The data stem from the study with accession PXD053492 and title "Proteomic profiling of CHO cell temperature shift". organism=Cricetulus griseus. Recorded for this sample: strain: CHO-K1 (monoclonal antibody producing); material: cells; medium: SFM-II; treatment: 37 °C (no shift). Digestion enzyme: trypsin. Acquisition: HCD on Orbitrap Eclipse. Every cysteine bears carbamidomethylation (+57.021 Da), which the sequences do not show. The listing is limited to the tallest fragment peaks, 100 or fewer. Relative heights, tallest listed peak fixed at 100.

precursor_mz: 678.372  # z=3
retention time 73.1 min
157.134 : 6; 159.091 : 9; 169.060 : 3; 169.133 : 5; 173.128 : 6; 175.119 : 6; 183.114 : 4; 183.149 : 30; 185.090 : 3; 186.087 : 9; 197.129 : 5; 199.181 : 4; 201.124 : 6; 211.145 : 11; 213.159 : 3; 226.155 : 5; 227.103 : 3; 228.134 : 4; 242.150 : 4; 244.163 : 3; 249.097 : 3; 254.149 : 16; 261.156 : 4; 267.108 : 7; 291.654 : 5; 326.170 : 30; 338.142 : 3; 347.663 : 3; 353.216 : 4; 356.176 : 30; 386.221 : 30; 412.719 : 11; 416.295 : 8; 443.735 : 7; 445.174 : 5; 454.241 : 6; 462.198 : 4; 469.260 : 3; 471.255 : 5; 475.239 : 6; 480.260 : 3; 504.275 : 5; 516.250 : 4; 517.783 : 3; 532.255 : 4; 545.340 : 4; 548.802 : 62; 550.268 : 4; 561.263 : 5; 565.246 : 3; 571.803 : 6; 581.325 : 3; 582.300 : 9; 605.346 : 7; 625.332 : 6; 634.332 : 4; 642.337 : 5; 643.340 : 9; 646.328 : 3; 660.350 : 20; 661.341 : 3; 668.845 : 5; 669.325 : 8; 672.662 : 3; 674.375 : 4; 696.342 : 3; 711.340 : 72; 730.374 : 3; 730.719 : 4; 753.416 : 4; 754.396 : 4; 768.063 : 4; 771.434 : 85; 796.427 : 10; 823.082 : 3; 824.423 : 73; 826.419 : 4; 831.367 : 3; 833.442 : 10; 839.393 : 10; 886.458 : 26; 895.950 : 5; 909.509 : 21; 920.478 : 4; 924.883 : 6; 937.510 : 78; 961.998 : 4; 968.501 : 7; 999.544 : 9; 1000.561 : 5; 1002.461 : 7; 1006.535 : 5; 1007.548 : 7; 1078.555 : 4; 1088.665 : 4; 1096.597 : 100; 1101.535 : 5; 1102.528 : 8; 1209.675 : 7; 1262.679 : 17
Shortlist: {"RAPEQELLPLDPEEIRK": "confident"}
Elemental formula: C89H149N25O29
Share of listed intensity explained: 69%
Bond coverage: 11 of 16
Order not fixed by the main ion series: R1-E4, I15-K17
Peak annotations:
ion	m/z
y9	1096.597
y6	771.434
b8	937.510
b7	824.423
b6	711.340
y9^2	548.802
LP-28 internal	183.149
b6^2	356.176
PLD internal	326.170
y6^2	386.221
y7	886.458
a8	909.509
b11	1262.679
b7^2	412.719
LP internal	211.145
a7	796.427
y8	999.544
b5	582.300
y3	416.295
y10^2	605.346
y10	1209.675
y7^2	443.735
PEEIR internal	625.332
b4	454.241
b5^2	291.654
b8-17	920.478
y4	545.340
y6-17	754.396
y5	674.375
y6-18	753.416
b8^2	469.260
b9^2	517.783
PE internal	227.103
b6-17^2	347.663